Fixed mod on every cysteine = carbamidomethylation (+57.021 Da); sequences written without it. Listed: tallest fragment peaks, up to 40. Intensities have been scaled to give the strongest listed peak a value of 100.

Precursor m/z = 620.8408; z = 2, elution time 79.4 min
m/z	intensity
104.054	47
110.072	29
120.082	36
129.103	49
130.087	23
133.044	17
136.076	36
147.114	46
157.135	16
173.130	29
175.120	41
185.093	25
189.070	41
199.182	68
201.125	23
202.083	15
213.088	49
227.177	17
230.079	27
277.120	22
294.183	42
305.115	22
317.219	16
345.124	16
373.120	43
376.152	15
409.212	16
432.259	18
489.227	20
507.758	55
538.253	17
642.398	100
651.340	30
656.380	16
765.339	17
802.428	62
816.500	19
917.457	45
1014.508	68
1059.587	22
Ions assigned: {"imm. C(cam)": 133.044, "y1": 175.120, "a2": 199.182, "b2": 227.177, "PDC internal": 373.120, "y4": 432.259, "y9++": 507.758, "y6": 642.398, "y7": 802.428, "y8": 917.457, "y9": 1014.508}
Candidate peptides: {"ILPDCPISGLR": "near certain"}
Modified residues: only the fixed ones
Elemental formula: C54H93N15O16S
Monoisotopic mass: 1239.6645 Da
Matched intensity: 41%
Bonds covered: 6 of 10
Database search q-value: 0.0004
Order taken from the database: P6-I7, S8-L10

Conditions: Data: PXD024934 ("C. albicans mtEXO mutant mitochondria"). Biological source: Candida albicans. Conditions of this sample: material: isolated mitochondria; extract: FASP trypsin digest. Peptides were produced with trypsin as the protease. Instrument: LTQ Orbitrap Elite (fragmentation by HCD).